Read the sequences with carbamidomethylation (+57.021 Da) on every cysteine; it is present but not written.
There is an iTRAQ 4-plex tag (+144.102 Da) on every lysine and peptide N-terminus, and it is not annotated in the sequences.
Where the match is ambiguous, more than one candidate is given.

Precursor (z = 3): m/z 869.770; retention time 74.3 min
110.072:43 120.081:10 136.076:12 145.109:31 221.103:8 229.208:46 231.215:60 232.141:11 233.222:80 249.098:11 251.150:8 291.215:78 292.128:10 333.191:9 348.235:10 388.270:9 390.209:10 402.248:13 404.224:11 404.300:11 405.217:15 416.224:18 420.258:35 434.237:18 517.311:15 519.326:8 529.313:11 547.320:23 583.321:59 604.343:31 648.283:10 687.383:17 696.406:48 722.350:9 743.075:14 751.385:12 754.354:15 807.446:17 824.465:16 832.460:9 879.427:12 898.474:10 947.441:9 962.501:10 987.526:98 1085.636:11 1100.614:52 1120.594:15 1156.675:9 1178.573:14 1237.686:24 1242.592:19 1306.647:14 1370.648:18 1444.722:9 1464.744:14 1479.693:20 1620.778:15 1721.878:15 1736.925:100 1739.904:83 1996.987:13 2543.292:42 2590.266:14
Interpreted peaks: 291.215 = y1, 420.258 = y2, 583.321 = y3, 696.406 = y4, 824.465 = y5, 987.526 = y6, 1100.614 = y7, 1237.686 = y8, 232.141 = b1, 333.191 = b2, 434.237 = b3, 547.320 = b4, 604.343 = b5, 751.385 = b6, 879.427 = b7, 1242.592 = b10, 1370.648 = b11, 754.354 = b12(2+), 1620.778 = b13, 402.248 = y2-18, 807.446 = y5-17, 404.224 = y5-17(2+), 1996.987 = y15-64, 416.224 = b3-18, 529.313 = b4-18, 687.383 = b6-64, 1306.647 = b11-64, 947.441 = b15-18(2+), 519.326 = a4, 251.150 = HL internal, 292.128 = YQ internal, 405.217 = LYQ internal, 110.072 = imm(H), 120.081 = imm(F), 136.076 = imm(Y), 145.109 = cleaved tag
ID: STTLGM(ox)QTFDQHLYQLYEK
ID confidence: confident
Calculated monoisotopic mass: 2606.2930 Da; Intensity explained: 56%; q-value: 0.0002; From protein: Twitching motility protein PilT (NGO_0346, Q5F9P7); Neutral mass: 2606.288 Da; Order not fixed by the main ion series: T8-D10

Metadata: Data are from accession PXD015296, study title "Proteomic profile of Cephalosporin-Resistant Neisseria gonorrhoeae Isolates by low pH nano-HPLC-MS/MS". Sample: Neisseria gonorrhoeae. Sample details: material: cells; medium: GC agar; time: 20 h growth; extract: whole-cell lysate, tryptic peptides; itraq channels: reference strain ATCC 49226 (114) and three cephalosporin-resistant clinical isolates (115, 116, 117). Digestion: trypsin. Data were collected on Q Exactive.